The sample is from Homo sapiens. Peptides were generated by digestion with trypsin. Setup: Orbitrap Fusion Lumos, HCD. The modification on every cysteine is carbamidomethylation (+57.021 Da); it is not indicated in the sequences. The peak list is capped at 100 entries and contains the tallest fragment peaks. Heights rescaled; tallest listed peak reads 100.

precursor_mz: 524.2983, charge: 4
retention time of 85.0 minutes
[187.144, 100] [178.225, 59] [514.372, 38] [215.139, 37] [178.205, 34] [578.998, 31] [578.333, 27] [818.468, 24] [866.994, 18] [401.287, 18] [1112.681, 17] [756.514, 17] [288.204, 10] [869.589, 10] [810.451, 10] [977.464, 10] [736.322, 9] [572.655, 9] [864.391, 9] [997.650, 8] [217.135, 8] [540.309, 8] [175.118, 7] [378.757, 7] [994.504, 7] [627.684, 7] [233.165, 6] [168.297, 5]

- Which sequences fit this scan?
  - TLFPGTDHIDQLK(gg)LILR (prob. 0.99)

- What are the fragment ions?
  175.118,y1
187.144,a2
215.139,b2
288.204,y2
378.757,y5++
401.287,y3
514.372,y4
578.333,y14+++
756.514,y5
818.468,y13++
866.994,y14++
869.589,y6
997.650,y7
1112.681,y8

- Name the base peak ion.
  m/z 187.144: a2, the first 2 residues (TL), charge 1+, minus CO.